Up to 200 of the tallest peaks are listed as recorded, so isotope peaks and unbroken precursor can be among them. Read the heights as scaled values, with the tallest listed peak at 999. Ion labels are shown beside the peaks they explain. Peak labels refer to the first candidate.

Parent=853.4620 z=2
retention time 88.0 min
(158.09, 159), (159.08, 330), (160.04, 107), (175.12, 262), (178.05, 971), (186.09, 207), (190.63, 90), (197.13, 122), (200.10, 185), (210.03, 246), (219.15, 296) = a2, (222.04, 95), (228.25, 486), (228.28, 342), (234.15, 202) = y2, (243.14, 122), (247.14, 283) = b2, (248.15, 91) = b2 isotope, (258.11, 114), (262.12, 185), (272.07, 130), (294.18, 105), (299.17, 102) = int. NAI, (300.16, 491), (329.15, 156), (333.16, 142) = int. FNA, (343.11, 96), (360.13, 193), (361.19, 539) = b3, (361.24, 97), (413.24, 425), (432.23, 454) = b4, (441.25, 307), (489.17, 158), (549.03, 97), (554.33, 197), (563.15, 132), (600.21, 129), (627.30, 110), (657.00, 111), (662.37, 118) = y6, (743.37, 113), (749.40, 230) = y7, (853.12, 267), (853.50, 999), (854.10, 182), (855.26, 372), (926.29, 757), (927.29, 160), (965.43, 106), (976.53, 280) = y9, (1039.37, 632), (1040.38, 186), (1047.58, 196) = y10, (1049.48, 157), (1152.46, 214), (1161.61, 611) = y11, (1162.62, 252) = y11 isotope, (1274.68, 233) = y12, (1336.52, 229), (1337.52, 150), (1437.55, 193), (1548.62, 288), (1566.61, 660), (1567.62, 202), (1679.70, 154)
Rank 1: VFNAINANLSSELVSK
P(correct): 0.99
Mods: none | Precursor error: +2.8 ppm | Matched intensity: 24% | Bond coverage: 9 of 15 | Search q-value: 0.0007 | Residues whose order the peaks leave open: V1-F2, N8-L9, S11-V14, S15-K16

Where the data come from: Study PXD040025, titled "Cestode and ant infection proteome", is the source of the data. The specimen is from Temnothorax nylanderi. The digestion used trypsin. Instrument: Q Exactive HF, HCD.